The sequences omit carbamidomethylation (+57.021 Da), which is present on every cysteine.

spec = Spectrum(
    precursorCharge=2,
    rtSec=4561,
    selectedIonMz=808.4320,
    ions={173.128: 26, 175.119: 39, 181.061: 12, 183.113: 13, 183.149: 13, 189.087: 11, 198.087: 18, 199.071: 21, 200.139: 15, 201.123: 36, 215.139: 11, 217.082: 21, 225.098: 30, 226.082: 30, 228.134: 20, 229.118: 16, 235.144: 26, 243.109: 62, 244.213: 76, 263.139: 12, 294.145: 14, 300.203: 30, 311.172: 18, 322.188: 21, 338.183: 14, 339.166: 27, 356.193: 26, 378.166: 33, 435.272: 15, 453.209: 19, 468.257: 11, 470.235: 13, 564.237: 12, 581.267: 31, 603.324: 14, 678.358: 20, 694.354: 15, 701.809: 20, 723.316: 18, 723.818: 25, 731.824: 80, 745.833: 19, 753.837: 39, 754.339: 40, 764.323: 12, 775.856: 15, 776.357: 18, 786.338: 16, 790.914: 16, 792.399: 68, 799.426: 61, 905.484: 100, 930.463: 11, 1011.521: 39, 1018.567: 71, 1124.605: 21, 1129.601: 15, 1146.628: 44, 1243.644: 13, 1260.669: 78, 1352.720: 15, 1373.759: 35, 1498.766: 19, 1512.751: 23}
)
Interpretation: QNLNQLLNNEIFR
Chance of being right: 99%
Elemental formula: C70H114N22O22
Monoisotopic mass: 1614.8478 Da
Mass error: +1.0 ppm
Intensity explained: 50%
Backbone bonds with an ion: 10 of 12
Protein's organism: Entamoeba histolytica
Peak assignments: y1 175.119 | NL-CO internal 200.139 | b2-H2O 225.098 | b2-NH3 226.082 | NL internal 228.134 | b2 243.109 | y2 322.188 | b3-H2O 338.183 | b3-NH3 339.166 | b3 356.193 | y3 435.272 | b4-NH3 453.209 | b4 470.235 | b5-NH3 581.267 | y5 678.358 | b6-NH3 694.354 | y6 792.399 | precursor-H2O^2 799.426 | y7 905.484 | y8 1018.567 | y9-NH3 1129.601 | y9 1146.628 | y10-NH3 1243.644 | y10 1260.669 | y11 1373.759

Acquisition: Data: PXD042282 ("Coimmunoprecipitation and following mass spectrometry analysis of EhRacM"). The biological source of the sample is Entamoeba histolytica HM-1:IMSS. Conditions of this sample: strain: HM-1:IMSS; material: trophozoites; genotype: empty vector (pEhEx-HA mock); treatment: DSP crosslinking; medium: BIS medium; extract: anti-HA co-immunoprecipitation eluate. Protease for the digest: trypsin. Instrument for these spectra: Orbitrap Fusion Lumos.